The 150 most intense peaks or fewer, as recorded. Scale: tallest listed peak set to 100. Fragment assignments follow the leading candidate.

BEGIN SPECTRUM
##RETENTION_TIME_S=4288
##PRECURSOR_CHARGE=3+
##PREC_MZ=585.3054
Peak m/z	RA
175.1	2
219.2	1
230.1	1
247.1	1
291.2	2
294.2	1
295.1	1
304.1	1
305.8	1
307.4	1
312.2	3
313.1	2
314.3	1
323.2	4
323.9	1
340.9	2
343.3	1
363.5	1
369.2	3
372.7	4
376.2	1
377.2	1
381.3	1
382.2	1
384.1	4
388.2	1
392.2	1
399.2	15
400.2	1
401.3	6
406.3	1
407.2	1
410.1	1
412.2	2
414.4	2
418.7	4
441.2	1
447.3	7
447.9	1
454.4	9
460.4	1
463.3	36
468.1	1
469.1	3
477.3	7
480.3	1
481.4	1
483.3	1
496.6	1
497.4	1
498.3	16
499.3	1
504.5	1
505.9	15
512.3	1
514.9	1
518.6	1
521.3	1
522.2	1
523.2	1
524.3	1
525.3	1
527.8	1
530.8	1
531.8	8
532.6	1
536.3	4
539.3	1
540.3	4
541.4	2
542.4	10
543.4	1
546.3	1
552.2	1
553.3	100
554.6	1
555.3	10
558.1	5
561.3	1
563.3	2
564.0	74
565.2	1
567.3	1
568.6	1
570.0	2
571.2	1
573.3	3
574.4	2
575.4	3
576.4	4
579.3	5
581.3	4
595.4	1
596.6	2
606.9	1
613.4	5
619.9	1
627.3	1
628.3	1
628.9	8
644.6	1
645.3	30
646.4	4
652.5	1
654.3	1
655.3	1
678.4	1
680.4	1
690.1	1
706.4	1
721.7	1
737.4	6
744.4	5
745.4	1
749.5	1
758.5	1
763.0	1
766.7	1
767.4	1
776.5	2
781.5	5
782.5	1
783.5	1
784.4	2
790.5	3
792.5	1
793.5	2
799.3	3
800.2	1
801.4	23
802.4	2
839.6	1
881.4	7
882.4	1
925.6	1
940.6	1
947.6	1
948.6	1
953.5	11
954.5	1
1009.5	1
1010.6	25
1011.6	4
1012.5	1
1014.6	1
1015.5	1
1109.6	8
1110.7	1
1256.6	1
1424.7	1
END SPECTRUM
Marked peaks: 175.1: y1 | 312.2: y2 | 323.2: y5++ | 372.7: y6++ | 399.2: y3 | 400.2: y3 13C | 401.3: y7++ | 414.4: b2 | 477.3: b7++ | 498.3: y4 | 499.3: y4 13C | 505.9: b8++ | 542.4: b3 | 543.4: b3 13C | 555.3: b9++ | 613.4: b4 | 628.9: b10++ | 645.3: y5 | 646.4: y5 13C | 744.4: y6 | 745.4: y6 13C | 781.5: b13-H2O++ | 790.5: b13++ | 801.4: y7 | 802.4: y7 13C | 953.5: b7 | 954.5: b7 13C | 1010.6: b8 | 1011.6: b8 13C | 1109.6: b9 | 1110.7: b9 13C
Top candidate: [TMT6plex]-LAQAN[Ammonia-loss]GWGVM[Oxidation]VSHR
Confidence in the match: moderate, 70%
Other candidates: none
Precursor neutral mass: 1752.894 Da

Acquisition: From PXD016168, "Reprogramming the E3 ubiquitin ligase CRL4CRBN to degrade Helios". The sample was obtained from Homo sapiens. The study develops small-molecule molecular glues that reprogram the CRL4-CRBN E3 ligase to degrade the Treg transcription factor Helios. Global proteomics in Jurkat cells treated with DMSO (triplicate) or 1 µM of compound ALV1 or ALV2 for 4 hours assesses degradation selectivity, with all conditions multiplexed in one TMT 11-plex pool analysed as 24 fractions. Experimental condition: run type: fraction series; strain: Jurkat; material: cells; health: T-cell acute lymphoblastic leukemia cell line; time: 4 hours; tmt channels: vehicle (DMSO) x3, ALV1 1 µM, ALV2 1 µM; fraction: 7. Digested with trypsin. Mass spectrometer Orbitrap Fusion Lumos, fragmentation CID. Fragment m/z values are accurate only to about 0.5.